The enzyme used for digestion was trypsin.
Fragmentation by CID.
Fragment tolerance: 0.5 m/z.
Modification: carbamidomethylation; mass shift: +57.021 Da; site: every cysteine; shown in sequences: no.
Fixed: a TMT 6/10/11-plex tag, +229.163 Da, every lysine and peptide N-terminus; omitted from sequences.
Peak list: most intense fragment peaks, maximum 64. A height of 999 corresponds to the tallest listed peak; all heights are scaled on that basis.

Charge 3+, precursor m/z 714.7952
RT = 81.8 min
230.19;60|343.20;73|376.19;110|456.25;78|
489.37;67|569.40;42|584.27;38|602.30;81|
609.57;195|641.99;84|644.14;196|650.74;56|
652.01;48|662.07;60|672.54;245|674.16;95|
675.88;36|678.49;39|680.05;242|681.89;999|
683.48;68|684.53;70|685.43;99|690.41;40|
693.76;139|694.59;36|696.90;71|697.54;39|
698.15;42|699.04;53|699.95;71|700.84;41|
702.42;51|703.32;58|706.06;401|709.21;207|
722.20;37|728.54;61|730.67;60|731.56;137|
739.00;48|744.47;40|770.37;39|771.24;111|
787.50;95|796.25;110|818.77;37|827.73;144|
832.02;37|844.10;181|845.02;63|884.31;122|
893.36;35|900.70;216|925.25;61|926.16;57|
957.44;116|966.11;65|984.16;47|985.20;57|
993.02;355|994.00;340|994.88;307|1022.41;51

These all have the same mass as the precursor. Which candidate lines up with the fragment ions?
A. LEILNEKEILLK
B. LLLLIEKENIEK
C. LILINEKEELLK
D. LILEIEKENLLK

C fits best. b and y ions matched in the spectrum: 10 for A, 12 for B, 20 for C and 13 for D.

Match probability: 0.99
Fragment assignments: [(376.19, "y(1)"), (489.37, "y(2)"), (602.30, "y(3)"), (609.57, "y(6) 2+"), (674.16, "y(7) 2+"), (787.50, "y(9) 2+"), (844.10, "y(10) 2+"), (900.70, "y(11) 2+"), (343.20, "b(1)"), (456.25, "b(2)"), (569.40, "b(3)"), (796.25, "b(5)"), (641.99, "b(7) 2+"), (706.06, "b(8) 2+"), (771.24, "b(9) 2+"), (827.73, "b(10) 2+"), (884.31, "b(11) 2+")]